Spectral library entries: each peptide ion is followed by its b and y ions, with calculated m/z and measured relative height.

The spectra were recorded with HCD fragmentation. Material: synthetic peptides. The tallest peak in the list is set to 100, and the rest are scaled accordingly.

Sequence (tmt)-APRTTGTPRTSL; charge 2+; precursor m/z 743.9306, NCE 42
132.102 (8) (y1)
219.134 (18) (y2)
301.207 (100) (b1)
457.766 (10) (b7^2+)
476.283 (3) (y4)
506.293 (3) (b8^2+)
545.304 (3) (y10^2+)
554.361 (10) (b3)
573.336 (23) (y5)
584.343 (31) (b9^2+)
593.831 (31) (y11^2+)
634.867 (13) (b10^2+)
674.383 (3) (y6)
678.383 (41) (b11^2+)
731.405 (10) (y7)
756.457 (3) (b5)
813.478 (3) (b6)
832.452 (10) (y8)
914.526 (13) (b7)
933.500 (18) (y9)
1011.578 (5) (b8)
1186.654 (5) (y11)

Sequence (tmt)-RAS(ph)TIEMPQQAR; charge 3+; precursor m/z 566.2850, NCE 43
175.119 (58) (y1)
193.639 (23) (b1^2+)
229.158 (7) (b2^2+)
246.156 (7) (y2)
300.167 (15) (y5^2+)
312.657 (3) (b3^2+)
374.215 (13) (y3)
386.271 (6) (b1)
419.723 (3) (b5^2+)
457.308 (3) (b2)
484.244 (18) (b6^2+)
502.273 (19) (y4)
549.764 (6) (b7^2+)
599.326 (100) (y5)
730.366 (30) (y6)
859.409 (22) (y7)
1073.541 (3) (y9)

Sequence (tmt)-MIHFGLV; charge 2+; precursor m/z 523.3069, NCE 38
118.086 (2) (y1)
231.170 (8) (y2)
361.211 (27) (b1)
379.715 (25) (b4^2+)
408.225 (100) (b5^2+)
464.767 (4) (b6^2+)
474.295 (80) (b2)
611.354 (45) (b3)
758.422 (2) (b4)
815.444 (4) (b5)

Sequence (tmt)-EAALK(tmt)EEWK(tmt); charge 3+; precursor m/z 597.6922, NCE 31
359.213 (25) (b1)
376.276 (25) (y1)
430.250 (25) (b2)
486.318 (38) (b5^2+)
501.287 (12) (b3)
550.839 (50) (b6^2+)
562.355 (50) (y2)
589.353 (38) (y5^2+)
614.371 (12) (b4)
615.361 (100) (b7^2+)
645.895 (25) (y6^2+)
681.413 (25) (y7^2+)
691.398 (38) (y3)
708.400 (25) (b8^2+)
716.932 (88) (y8^2+)
820.440 (25) (y4)

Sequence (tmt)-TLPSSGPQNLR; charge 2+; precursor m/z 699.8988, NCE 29
288.203 (2) (y2)
331.218 (35) (b1)
402.246 (1) (y3)
444.302 (77) (b2)
478.251 (5) (y9^2+)
534.793 (4) (y10^2+)
627.357 (4) (y5)
628.387 (4) (b4)
684.379 (7) (y6)
715.419 (9) (b5)
771.411 (5) (y7)
772.440 (10) (b6)
858.443 (5) (y8)
955.496 (100) (y9)
997.552 (8) (b8)
1068.580 (26) (y10)
1111.594 (7) (b9)
1224.679 (7) (b10)

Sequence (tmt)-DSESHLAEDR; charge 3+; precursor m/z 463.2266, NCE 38
175.119 (63) (y1)
290.146 (46) (y2)
370.688 (23) (y6^2+)
393.185 (35) (b5^2+)
414.204 (6) (y7^2+)
419.188 (15) (y3)
432.229 (14) (b2)
449.727 (10) (b6^2+)
490.226 (100) (y4)
561.272 (34) (b3)
603.310 (87) (y5)
648.304 (56) (b4)
740.369 (10) (y6)
785.363 (13) (b5)

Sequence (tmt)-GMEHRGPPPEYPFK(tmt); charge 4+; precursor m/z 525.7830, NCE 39
287.192 (3) (b1)
299.824 (12) (b6^3+)
310.702 (51) (y3^2+)
332.175 (32) (b7^3+)
364.525 (17) (b8^3+)
376.276 (76) (y1)
392.234 (3) (y4^2+)
396.876 (2) (b9^3+)
418.232 (4) (b2)
420.721 (6) (b5^2+)
439.891 (2) (b10^3+)
449.232 (30) (b6^2+)
497.758 (13) (b7^2+)
523.344 (80) (y2)
546.285 (17) (b8^2+)
547.275 (12) (b3)
553.808 (1) (y7^2+)
594.811 (10) (b9^2+)
620.397 (61) (y3)
659.332 (100) (b10^2+)
684.334 (3) (b4)
740.864 (10) (b11^2+)
783.460 (3) (y4)

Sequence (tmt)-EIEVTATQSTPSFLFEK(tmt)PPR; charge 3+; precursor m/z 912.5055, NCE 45
175.119 (22) (y1)
272.172 (5) (y2)
359.213 (54) (b1)
363.745 (3) (y4^2+)
369.224 (21) (y3)
472.297 (35) (b2)
601.339 (100) (b3)
700.408 (44) (b4)
726.482 (13) (y4)
801.456 (30) (b5)
872.493 (12) (b6)
973.540 (3) (b7)
1002.593 (6) (y6)
1101.599 (1) (b8)
1115.677 (3) (y7)
1262.746 (2) (y8)
1289.679 (1) (b10)
1349.778 (2) (y9)
1446.831 (5) (y10)